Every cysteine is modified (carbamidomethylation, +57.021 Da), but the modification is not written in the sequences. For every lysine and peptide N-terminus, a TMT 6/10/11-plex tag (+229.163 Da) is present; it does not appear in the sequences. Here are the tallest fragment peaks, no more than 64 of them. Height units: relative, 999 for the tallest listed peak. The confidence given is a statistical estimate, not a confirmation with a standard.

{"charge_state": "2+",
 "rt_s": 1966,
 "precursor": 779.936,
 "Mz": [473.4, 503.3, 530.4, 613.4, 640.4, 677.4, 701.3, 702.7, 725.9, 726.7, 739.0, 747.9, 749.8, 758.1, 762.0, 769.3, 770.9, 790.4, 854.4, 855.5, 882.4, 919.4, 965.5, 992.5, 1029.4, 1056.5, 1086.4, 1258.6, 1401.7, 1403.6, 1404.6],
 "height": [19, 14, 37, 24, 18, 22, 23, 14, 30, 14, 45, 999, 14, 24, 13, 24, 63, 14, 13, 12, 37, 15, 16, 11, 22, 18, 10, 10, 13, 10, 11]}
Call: ATTHEIM(ox)GPK
Estimated probability: 99%
Mods: oxidation on M7 | Formula: C62[13C]8H117N15[15N]2O20S | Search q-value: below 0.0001 | Protein: Phosphatidylinositol-binding clathrin assembly protein (Picalm, Q7M6Y3) | Residues: 29-38 | Species: Mus musculus | Residues the ladder does not order: A1-E5, G8-K10
Fragment assignments:
530.4 y3
677.4 y4
769.3 b5
770.9 p-H2O++
882.4 b6
1029.4 b7

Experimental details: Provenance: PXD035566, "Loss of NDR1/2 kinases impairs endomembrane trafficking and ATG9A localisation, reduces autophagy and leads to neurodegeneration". In terms of species, the sample is from Mus musculus. Enzyme used for proteolysis: trypsin. Instrument: Orbitrap Eclipse (fragmentation by CID). Fragment masses are of low resolution, good to about 0.5 m/z.